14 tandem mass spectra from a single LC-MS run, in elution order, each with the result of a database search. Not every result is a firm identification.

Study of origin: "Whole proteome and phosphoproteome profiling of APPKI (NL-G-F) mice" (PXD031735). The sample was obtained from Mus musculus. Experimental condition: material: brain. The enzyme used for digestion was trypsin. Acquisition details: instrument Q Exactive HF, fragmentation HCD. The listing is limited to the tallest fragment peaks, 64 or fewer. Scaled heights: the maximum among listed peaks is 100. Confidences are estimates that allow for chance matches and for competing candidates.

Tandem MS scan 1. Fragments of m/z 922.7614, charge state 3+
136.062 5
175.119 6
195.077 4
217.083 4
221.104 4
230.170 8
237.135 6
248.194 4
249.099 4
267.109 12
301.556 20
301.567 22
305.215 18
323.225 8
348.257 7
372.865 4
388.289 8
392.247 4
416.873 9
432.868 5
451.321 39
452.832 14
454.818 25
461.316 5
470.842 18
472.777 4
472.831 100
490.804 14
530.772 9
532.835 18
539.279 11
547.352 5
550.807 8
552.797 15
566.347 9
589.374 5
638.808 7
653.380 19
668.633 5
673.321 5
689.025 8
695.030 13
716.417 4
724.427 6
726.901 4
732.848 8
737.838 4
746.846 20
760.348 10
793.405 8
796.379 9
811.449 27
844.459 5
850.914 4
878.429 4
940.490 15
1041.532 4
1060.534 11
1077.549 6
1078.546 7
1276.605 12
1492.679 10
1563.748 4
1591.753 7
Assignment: [TMTpro]-QRGS[Phospho]ETDTDSEVHESASDK[TMTpro] - tentative; else [TMTpro]-QRGSET[Phospho]DTDSEVHESASDK[TMTpro] - doubtful; else [TMTpro]-QRGSETDT[Phospho]DSEVHESASDK[TMTpro] - doubtful
These differ only in where the modification sits.
Protein: Protein PRRC2C (Prrc2c, Q3TLH4)
Ion assignments for the leading candidate: 305.215 [whole tag], 451.321 [y1], 530.772 [b7-98(2+)], 539.279 [y7(2+)], 566.347 [y2], 589.374 [b2], 638.808 [b9-98(2+)], 653.380 [y3], 746.846 [b11-98(2+)], 811.449 [y5], 844.459 [b5-98], 940.490 [y6], 1060.534 [b7-98], 1077.549 [y7], 1078.546 [y7 isotope], 1276.605 [b9-98], 1492.679 [b11-98], 1591.753 [b12-98]

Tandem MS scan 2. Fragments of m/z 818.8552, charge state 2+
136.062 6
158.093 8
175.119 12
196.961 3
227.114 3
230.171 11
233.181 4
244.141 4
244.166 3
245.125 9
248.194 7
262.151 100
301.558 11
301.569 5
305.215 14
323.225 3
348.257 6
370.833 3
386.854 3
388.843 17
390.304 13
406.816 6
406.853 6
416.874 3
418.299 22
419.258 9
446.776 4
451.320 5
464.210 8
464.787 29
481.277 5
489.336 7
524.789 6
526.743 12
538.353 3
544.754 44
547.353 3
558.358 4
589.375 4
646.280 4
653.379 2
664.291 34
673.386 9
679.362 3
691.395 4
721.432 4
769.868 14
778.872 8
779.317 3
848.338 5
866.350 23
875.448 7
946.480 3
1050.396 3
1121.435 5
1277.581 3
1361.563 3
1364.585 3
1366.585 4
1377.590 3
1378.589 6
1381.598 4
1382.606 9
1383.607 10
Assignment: [TMTpro]-LAS[Phospho]DSDAESDSR - fairly confident; else [TMTpro]-LASDS[Phospho]DAESDSR - doubtful
These differ only in where the modification sits.
Mods: a TMTpro tag on the N-terminus and phosphorylation on S3 | Monoisotopic mass: 1635.6950 Da | Protein: MAP kinase-activating death domain protein (Madd, Q80U28)
Ion assignments for the leading candidate: 158.093 [y1-17], 175.119 [y1], 244.141 [y2-18], 245.125 [y2-17], 262.151 [y2], 305.215 [whole tag], 390.304 [a1], 418.299 [b1], 464.210 [y4], 489.336 [b2], 558.358 [b3-98], 646.280 [y6-18], 664.291 [y6], 673.386 [b4-98], 769.868 [precursor-98(2+)], 779.317 [y7], 848.338 [y8-18], 866.350 [y8], 875.448 [b6-98], 946.480 [b7-98], 1050.396 [y10-98], 1121.435 [y11-98], 1277.581 [b10-98]

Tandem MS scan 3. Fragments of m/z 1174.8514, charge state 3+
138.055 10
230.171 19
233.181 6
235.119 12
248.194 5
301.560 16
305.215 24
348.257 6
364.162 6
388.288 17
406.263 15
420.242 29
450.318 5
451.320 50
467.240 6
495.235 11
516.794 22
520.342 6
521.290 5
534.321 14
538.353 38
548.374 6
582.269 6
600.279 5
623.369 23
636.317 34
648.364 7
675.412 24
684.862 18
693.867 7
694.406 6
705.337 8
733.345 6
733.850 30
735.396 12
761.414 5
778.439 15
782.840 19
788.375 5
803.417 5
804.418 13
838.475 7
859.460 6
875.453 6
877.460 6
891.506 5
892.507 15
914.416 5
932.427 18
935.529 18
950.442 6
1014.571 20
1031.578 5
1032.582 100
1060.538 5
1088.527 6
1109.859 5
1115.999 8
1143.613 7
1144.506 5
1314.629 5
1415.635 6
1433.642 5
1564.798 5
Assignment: [TMTpro]-DTDS[Phospho]TGSPDRDGM[Oxidation]QPS[Phospho]PHEPPYHSK[TMTpro] - tentative; else [TMTpro]-DTDSTGS[Phospho]PDRDGM[Oxidation]QPS[Phospho]PHEPPYHSK[TMTpro] - doubtful; else [TMTpro]-DTDST[Phospho]GSPDRDGM[Oxidation]QPS[Phospho]PHEPPYHSK[TMTpro] - doubtful
These differ only in where the modification sits.
Protein: SH3-containing GRB2-like protein 3-interacting protein 1 (Sgip1, Q8VD37)
Ion assignments for the leading candidate: 235.119 [internal-PH], 305.215 [whole tag], 364.162 [internal-PHE], 420.242 [b1], 451.320 [y1], 495.235 [internal-PPYH], 516.794 [y6(2+)], 520.342 [y2-18], 521.290 [b2], 538.353 [y2], 582.269 [internal-PPYHS], 636.317 [b3], 675.412 [y3], 705.337 [b4-98], 838.475 [y4], 935.529 [y5], 950.442 [b7-98], 1014.571 [y6-18], 1032.582 [y6], 1143.613 [y7-18], 1433.642 [b11-98]

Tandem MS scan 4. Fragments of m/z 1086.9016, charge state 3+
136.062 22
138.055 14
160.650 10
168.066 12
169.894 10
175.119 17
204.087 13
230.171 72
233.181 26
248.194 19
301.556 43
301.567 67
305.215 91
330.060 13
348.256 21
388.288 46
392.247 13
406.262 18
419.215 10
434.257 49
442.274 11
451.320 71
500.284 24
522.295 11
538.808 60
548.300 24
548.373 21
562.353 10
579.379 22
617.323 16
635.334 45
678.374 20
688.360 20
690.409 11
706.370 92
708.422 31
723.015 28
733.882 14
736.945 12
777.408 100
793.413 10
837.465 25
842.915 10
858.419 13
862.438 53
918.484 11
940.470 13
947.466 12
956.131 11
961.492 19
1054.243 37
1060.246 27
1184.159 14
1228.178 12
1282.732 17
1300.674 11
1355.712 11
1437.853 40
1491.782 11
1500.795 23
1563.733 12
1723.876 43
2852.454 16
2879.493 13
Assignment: [TMTpro]-ENSAAPSPGRPQSAS[Phospho]PAK[TMTpro]EEQK[TMTpro] - confident
Mods: a TMTpro tag on the N-terminus, phosphorylation on S15, a TMTpro tag on K18 and a TMTpro tag on K22 | Monoisotopic mass: 3257.6863 Da | Protein: Paralemmin-1 (Palm, Q9Z0P4)
Ion assignments: 305.215 [whole tag], 406.262 [a1], 434.257 [b1], 451.320 [y1], 548.300 [b2], 562.353 [y2-17], 579.379 [y2], 617.323 [b3-18], 635.334 [b3], 678.374 [a4], 688.360 [b4-18], 690.409 [y3-18], 706.370 [b4], 708.422 [y3], 777.408 [b5], 837.465 [y4], 862.438 [b15-98(2+)], 961.492 [b7], 1054.243 [precursor-98(3+)], 1228.178 [y18-98(2+)], 1355.712 [b21-98(2+)], 1437.853 [y7], 1723.876 [b15-98]

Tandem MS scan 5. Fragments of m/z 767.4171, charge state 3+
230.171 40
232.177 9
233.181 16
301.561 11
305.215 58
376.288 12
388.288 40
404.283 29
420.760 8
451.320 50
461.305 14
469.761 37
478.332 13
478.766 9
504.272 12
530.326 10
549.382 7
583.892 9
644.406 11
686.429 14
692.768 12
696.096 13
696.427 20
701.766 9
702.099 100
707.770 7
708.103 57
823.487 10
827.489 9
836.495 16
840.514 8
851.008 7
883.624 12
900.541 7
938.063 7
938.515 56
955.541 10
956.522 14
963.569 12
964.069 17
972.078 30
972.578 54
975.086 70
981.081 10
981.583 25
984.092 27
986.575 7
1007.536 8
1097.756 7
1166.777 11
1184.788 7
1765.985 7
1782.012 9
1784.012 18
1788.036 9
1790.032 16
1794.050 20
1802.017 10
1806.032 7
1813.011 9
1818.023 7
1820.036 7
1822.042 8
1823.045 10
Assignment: [TMTpro]-VGS[Phospho]RHDS[Phospho]TLK[TMTpro]K[TMTpro] - confident
Mods: a TMTpro tag on the N-terminus, phosphorylation on S3, phosphorylation on S7, a TMTpro tag on K10 and a TMTpro tag on K11 | Monoisotopic mass: 2299.2272 Da | Protein: Monocarboxylate transporter 2 (Slc16a7, O70451)
Ion assignments: 305.215 [whole tag], 376.288 [a1], 404.283 [b1], 451.320 [y1], 461.305 [b2], 469.761 [b6-98(2+)], 530.326 [b3-98], 549.382 [y4(2+)], 583.892 [y5-98(2+)], 686.429 [b4-98], 823.487 [b5-98], 883.624 [y2], 938.515 [b6-98], 1097.756 [y4], 1166.777 [y5-98]

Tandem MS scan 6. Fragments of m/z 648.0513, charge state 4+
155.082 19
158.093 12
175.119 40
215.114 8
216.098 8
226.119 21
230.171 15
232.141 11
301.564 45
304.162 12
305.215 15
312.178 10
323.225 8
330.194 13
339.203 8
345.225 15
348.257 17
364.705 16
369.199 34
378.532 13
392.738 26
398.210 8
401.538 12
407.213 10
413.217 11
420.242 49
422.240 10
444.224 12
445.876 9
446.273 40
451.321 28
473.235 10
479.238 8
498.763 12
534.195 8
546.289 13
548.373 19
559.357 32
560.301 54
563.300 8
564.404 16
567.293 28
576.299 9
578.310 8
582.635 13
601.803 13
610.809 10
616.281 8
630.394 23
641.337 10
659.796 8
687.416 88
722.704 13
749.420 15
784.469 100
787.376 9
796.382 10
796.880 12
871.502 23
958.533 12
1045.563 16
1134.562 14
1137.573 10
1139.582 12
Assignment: [TMTpro]-DAS[Phospho]PGRGS[Phospho]HSQSSSPGALTLGR - tentative; else [TMTpro]-DAS[Phospho]PGRGSHS[Phospho]QSSSPGALTLGR - doubtful; else [TMTpro]-DASPGRGS[Phospho]HS[Phospho]QSSSPGALTLGR - doubtful
These differ only in where the modification sits.
Protein: Synapsin-1 (Syn1, O88935)
Ion assignments for the leading candidate: 155.082 [internal-PG], 158.093 [y1-17], 175.119 [y1], 215.114 [y2-17], 216.098 [internal-SQ], 226.119 [internal-PGA], 232.141 [y2], 305.215 [whole tag], 339.203 [internal-PGAL], 345.225 [y3], 392.738 [y8(2+)], 420.242 [b1], 446.273 [y4], 559.357 [y5], 560.301 [b3-98], 578.310 [y12-18(2+)], 616.281 [b9-98(2+)], 630.394 [y6], 659.796 [b10-98(2+)], 687.416 [y7], 784.469 [y8], 871.502 [y9], 958.533 [y10], 1045.563 [y11]

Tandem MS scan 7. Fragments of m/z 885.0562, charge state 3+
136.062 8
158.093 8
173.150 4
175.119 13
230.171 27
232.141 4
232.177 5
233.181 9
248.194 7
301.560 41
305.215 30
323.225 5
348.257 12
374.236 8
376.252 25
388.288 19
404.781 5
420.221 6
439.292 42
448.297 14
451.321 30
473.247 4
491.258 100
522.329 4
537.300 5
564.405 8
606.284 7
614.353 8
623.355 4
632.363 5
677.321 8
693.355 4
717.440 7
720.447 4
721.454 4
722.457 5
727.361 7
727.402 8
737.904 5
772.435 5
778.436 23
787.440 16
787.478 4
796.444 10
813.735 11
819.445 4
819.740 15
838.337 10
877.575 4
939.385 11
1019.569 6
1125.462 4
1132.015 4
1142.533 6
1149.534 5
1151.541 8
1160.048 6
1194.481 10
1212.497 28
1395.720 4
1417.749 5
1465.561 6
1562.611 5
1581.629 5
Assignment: [+304.2071]-AK[+304.2071]S[+79.9663]PSSDS[+79.9663]WTC[+58.0055]ADASTGR - doubtful; else [+304.2071]-AK[+304.2071]S[+79.9663]PSS[+79.9663]DSWTC[+58.0055]ADASTGR - doubtful; else [+304.2071]-AK[+304.2071]S[+79.9663]PS[+79.9663]SDSWTC[+58.0055]ADASTGR - doubtful
These differ only in where the modification sits.
Ion assignments for the leading candidate: 158.093 [y1-17], 175.119 [y1], 232.141 [y2], 305.215 [whole tag], 348.257 [a1], 376.252 [b1], 404.781 [b2(2+)], 420.221 [y4], 439.292 [b3-98(2+)], 473.247 [y5-18], 491.258 [y5], 606.284 [y6], 632.363 [b7-98(2+)], 677.321 [y7], 838.337 [y8], 877.575 [b3-98], 939.385 [y9], 1125.462 [y10], 1194.481 [y11-98]

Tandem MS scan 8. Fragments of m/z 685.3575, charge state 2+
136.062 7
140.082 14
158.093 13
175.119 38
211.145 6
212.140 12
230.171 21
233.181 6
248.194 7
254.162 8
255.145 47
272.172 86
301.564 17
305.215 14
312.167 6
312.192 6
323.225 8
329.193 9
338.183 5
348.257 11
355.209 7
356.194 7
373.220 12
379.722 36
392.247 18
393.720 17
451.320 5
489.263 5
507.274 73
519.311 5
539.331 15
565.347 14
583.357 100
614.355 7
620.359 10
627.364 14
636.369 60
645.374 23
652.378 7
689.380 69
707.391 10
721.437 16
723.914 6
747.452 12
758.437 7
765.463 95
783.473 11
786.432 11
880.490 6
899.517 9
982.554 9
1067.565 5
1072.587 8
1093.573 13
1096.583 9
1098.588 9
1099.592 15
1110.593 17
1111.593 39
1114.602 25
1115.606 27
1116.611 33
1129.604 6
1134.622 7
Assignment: [TMTpro]-SDIS[Phospho]PLTPR - confident
Mods: a TMTpro tag on the N-terminus and phosphorylation on S4 | Monoisotopic mass: 1368.6975 Da | Protein: Microtubule-associated protein 1B (Map1b, P14873)
Ion assignments: 158.093 [y1-17], 175.119 [y1], 211.145 [internal-PL], 254.162 [y2-18], 255.145 [y2-17], 272.172 [y2], 305.215 [whole tag], 312.192 [internal-PLT], 355.209 [y3-18], 356.194 [y3-17], 373.220 [y3], 392.247 [b1], 489.263 [b2-18], 507.274 [b2], 565.347 [y5-18], 583.357 [y5], 620.359 [b3], 636.369 [precursor-98(2+)], 652.378 [y6-98], 689.380 [b4-98], 765.463 [y7-98], 786.432 [b5-98], 880.490 [y8-98], 899.517 [b6-98]

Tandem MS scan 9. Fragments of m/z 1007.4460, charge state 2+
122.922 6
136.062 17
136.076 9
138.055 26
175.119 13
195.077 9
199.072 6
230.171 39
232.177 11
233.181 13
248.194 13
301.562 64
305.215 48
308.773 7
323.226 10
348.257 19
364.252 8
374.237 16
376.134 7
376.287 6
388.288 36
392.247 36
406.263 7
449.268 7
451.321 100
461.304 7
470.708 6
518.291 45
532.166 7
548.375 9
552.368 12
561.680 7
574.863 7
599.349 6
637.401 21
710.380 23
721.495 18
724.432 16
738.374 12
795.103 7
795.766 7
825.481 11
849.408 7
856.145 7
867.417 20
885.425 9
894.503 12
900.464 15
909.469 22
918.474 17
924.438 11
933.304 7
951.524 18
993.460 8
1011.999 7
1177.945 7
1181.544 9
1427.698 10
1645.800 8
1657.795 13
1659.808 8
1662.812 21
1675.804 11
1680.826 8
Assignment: [TMTpro]-SGS[Phospho]GYEGS[Phospho]TSWK[TMTpro] - fairly confident
Mods: a TMTpro tag on the N-terminus, phosphorylation on S3, phosphorylation on S8 and a TMTpro tag on K12 | Monoisotopic mass: 2012.8779 Da | Protein: C-type lectin domain family 2 member L (Clec2l, P0C7M9)
Ion assignments: 136.076 [immonium Y], 305.215 [whole tag], 364.252 [a1], 392.247 [b1], 449.268 [b2], 451.321 [y1], 518.291 [b3-98], 637.401 [y2], 724.432 [y3], 738.374 [b5-98], 825.481 [y4], 867.417 [b6-98], 894.503 [y5-98], 924.438 [b7-98], 951.524 [y6-98]

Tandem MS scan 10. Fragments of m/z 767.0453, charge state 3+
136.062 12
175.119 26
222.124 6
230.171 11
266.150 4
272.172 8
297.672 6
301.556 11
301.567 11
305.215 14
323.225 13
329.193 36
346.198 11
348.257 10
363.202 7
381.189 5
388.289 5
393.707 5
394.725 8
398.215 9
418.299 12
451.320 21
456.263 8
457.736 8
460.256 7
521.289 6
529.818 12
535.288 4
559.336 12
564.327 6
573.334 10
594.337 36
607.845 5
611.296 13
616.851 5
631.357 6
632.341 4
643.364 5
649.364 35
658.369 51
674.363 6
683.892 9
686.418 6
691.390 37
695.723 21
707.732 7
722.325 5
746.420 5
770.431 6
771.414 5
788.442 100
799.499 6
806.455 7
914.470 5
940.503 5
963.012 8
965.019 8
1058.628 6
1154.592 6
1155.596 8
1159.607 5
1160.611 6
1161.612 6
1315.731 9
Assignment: [TMTpro]-LRELAGNSST[Phospho]PPPVS[Phospho]PGR - leaning; else [TMTpro]-LRELAGNSS[Phospho]TPPPVS[Phospho]PGR - doubtful; else [TMTpro]-LRELAGNS[Phospho]STPPPVS[Phospho]PGR - doubtful
These differ only in where the modification sits.
Protein: B-cell lymphoma/leukemia 11B (Bcl11b, Q99PV8)
Ion assignments for the leading candidate: 175.119 [y1], 297.672 [y6-98(2+)], 305.215 [whole tag], 329.193 [y3], 346.198 [y7-98(2+)], 394.725 [y8-98(2+)], 398.215 [y4-98], 418.299 [b1], 529.818 [b7(2+)], 564.327 [b8-18(2+)], 573.334 [b8(2+)], 594.337 [y6-98], 607.845 [b9-18(2+)], 616.851 [b9(2+)], 658.369 [b10-98(2+)], 686.418 [b3-17], 691.390 [y7-98], 788.442 [y8-98], 799.499 [b4-17], 1058.628 [b7], 1315.731 [b10-98]

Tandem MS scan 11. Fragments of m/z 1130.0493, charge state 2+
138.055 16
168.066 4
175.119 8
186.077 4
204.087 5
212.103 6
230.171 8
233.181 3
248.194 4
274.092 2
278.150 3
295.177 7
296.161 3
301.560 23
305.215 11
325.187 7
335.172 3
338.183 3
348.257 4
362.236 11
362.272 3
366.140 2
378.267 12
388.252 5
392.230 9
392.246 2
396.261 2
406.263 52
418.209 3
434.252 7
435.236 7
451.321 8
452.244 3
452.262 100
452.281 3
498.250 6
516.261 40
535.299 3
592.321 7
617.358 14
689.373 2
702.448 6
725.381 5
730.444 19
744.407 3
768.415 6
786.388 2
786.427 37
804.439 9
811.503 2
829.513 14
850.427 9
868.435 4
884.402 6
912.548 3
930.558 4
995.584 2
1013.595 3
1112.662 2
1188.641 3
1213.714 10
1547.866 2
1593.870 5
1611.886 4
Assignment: [TMTpro]-TPNIVTTVT[Phospho]PPGT[Phospho]PPM[Oxidation]R - tentative; else [TMTpro]-TPNIVTT[Phospho]VTPPGT[Phospho]PPM[Oxidation]R - doubtful; else [TMTpro]-TPNIVTT[Phospho]VT[Phospho]PPGTPPM[Oxidation]R - doubtful
These differ only in where the modification sits.
Protein: Kinase suppressor of Ras 2 (Ksr2, Q3UVC0)
Ion assignments for the leading candidate: 175.119 [y1], 305.215 [whole tag], 325.187 [internal-PNI], 378.267 [a1], 406.263 [b1], 452.262 [y4-64], 498.250 [y4-18], 516.261 [y4], 617.358 [b3], 702.448 [a4], 730.444 [b4], 811.503 [b5-18], 829.513 [b5], 850.427 [y8-98], 884.402 [y8-64], 912.548 [b6-18], 930.558 [b6], 1013.595 [b7-18], 1112.662 [b8-18], 1213.714 [b9-98]

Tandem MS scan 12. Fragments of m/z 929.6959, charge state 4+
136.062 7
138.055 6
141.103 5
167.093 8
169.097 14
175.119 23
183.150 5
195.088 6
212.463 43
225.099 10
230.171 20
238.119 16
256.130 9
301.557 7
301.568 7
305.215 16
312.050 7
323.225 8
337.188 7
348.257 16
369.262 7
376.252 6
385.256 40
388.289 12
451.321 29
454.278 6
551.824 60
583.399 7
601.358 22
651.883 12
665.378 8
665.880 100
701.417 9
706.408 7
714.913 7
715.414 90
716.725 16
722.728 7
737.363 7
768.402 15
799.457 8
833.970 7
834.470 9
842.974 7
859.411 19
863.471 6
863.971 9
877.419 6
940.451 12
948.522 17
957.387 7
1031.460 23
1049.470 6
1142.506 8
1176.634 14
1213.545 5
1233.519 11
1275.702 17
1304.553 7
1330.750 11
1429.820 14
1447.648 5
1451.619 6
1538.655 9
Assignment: [+304.2071]-K[+304.2071]YSDVEVPASVTGHSFASDGDSGTC[+58.0055]S[+79.9663]PLR - leaning; else [+304.2071]-K[+304.2071]YSDVEVPASVTGHS[+79.9663]FASDGDSGTC[+58.0055]SPLR - doubtful; else [+304.2071]-K[+304.2071]YSDVEVPASVTGHSFAS[+79.9663]DGDSGTC[+58.0055]SPLR - doubtful
These differ only in where the modification sits.
Ion assignments for the leading candidate: 141.103 [internal-PA-28], 167.093 [internal-GH-28], 169.097 [internal-PA], 175.119 [y1], 195.088 [internal-GH], 225.099 [internal-HS], 238.119 [internal-PAS-18], 256.130 [internal-PAS], 305.215 [whole tag], 369.262 [b1(2+)], 385.256 [y3], 454.278 [y4-98], 551.824 [b4(2+)], 601.358 [b5(2+)], 665.880 [b6(2+)], 706.408 [b7-18(2+)], 715.414 [b7(2+)], 722.728 [b15(3+)], 799.457 [b9(2+)], 833.970 [b10-18(2+)], 834.470 [b10-18(2+) isotope], 842.974 [b10(2+)], 1330.750 [b6], 1429.820 [b7]

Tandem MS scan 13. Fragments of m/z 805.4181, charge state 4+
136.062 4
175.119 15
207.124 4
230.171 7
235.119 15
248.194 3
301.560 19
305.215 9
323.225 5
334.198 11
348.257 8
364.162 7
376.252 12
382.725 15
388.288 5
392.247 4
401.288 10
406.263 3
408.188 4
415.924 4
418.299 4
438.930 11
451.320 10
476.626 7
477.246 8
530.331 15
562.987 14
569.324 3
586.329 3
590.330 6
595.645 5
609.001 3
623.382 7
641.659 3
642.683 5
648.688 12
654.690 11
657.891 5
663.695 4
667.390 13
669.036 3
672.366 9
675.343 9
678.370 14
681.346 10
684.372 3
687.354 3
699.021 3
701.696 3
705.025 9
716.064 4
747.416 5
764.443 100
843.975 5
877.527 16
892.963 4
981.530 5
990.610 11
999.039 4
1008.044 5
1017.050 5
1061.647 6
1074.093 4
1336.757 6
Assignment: [TMTpro]-APS[Phospho]RK[TMTpro]DS[Phospho]LGSDSSTAIIPHELIR - tentative; else [TMTpro]-APS[Phospho]RK[TMTpro]DSLGS[Phospho]DSSTAIIPHELIR - tentative
These differ only in where the modification sits.
Protein: Suppressor of fused homolog (Sufu, Q9Z0P7)
Ion assignments for the leading candidate: 175.119 [y1], 207.124 [internal-PH-28], 235.119 [internal-PH], 305.215 [whole tag], 334.198 [y5(2+)], 348.257 [a1], 364.162 [internal-PHE], 376.252 [b1], 382.725 [y6(2+)], 401.288 [y3], 477.246 [internal-IPHE], 530.331 [y4], 590.330 [internal-PHELI], 623.382 [b6-98(2+)], 667.390 [y5], 672.366 [b6(2+)], 747.416 [y6-17], 764.443 [y6], 877.527 [y7], 892.963 [b11-98(2+)], 990.610 [y8], 1061.647 [y9], 1336.757 [y12]

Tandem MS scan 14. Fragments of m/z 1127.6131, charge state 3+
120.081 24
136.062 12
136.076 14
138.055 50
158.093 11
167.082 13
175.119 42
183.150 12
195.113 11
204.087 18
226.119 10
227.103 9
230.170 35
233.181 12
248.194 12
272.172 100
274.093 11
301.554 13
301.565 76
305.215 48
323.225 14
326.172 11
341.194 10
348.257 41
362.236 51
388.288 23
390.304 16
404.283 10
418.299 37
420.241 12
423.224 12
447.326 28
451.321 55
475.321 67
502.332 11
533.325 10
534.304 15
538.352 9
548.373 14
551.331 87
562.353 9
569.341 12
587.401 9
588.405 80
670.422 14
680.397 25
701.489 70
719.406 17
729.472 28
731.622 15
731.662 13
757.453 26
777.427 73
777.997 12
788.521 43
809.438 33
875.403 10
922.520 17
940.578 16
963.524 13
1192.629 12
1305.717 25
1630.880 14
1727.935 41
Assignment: [TMTpro]-GILISPAK[TMTpro]S[Phospho]PPIDLTQSVPEPLS[Phospho]PR - confident
Mods: a TMTpro tag on the N-terminus, a TMTpro tag on K8, phosphorylation on S9 and phosphorylation on S23 | Monoisotopic mass: 3379.8055 Da | Protein: Structure-specific endonuclease subunit SLX4 (Slx4, Q6P1D7)
Ion assignments: 158.093 [y1-17], 175.119 [y1], 195.113 [internal-PP], 227.103 [internal-PE], 272.172 [y2], 305.215 [whole tag], 326.172 [internal-PID], 341.194 [y3-98], 362.236 [b1], 423.224 [internal-PPID], 447.326 [a2], 475.321 [b2], 551.331 [y5-98], 588.405 [b3], 701.489 [b4], 729.472 [b9-98(2+)], 777.427 [y7-98], 777.997 [b10-98(2+)], 788.521 [b5], 875.403 [y7], 940.578 [b13-98(2+)], 963.524 [y9-98], 1192.629 [y11-98], 1305.717 [y12-98], 1630.880 [y15-98], 1727.935 [y16-98]